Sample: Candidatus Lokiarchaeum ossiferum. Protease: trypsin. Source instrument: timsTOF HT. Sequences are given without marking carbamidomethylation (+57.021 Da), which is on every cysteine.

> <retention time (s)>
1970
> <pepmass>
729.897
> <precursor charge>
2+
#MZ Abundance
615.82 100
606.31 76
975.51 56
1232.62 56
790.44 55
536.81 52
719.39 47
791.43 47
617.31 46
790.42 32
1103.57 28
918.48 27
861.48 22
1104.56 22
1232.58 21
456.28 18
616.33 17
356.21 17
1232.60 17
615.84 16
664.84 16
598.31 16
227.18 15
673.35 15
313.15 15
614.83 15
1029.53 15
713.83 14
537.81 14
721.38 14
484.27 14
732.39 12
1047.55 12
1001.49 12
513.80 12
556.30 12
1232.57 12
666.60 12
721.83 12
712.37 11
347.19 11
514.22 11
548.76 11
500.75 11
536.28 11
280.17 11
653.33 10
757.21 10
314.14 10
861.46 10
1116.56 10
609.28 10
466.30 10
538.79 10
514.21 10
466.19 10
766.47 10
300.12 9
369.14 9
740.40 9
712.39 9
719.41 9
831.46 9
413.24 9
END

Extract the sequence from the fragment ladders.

Precursor at m/z 729.897 and 2+, hence neutral mass 1457.779 Da.

Stepping through the y ions from the C-terminus, beginning from water plus a proton (19.018):
y? 347.19: +328.17 = a stretch of undetermined residues
y? 606.31: +259.12 = tentatively K + M, order unknown
y? 719.39: +113.08 = L/I
y? 790.42: +71.03 = A
y? 861.46: +71.04 = A
y? 975.51: +114.05 = N
y? 1103.57: +128.06 = tentatively Q, or A + G, order unknown
y? 1232.62: +129.05 = E
From the final y ion to the full peptide (MH+): 226.17 = perhaps L/I + L/I

The b series is read from the N-terminus and starts from a proton (1.007):
b2 227.18: +226.17 = perhaps L/I + L/I
b3 356.21: +129.03 = E
b4 413.24: +57.03 = G
b5 484.27: +71.03 = A
b6 598.31: +114.04 = N
b8 740.40: +142.09 = perhaps A + A

Together the steps give [gap 226.17]EGANAAL[gap 259.12][gap 328.17], with each open stretch written as its mass. Mass does not tell L from I, so L stands for either.

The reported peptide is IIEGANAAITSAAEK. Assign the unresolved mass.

- II: calculated 226.168, observed 226.17
- TSA: calculated 259.117, observed 259.12
- AEK: calculated 328.175, observed 328.17
Peptide mass: 1457.773 Da (calculated).

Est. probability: 99%
Peaks accounted for: y3 at 347.19; y6 at 606.31; y7 at 719.39; y8 at 790.42; y9 at 861.46; y10 at 975.51; y12 at 1103.57; y13 at 1232.62; y14^2 at 673.35; b2 at 227.18; b3 at 356.21; b4 at 413.24; b5 at 484.27; b6 at 598.31; b8 at 740.40; y11-17 at 1029.53; y14-17^2 at 664.84; a5 at 456.28; p-17^2 at 721.38; internal GANA at 314.14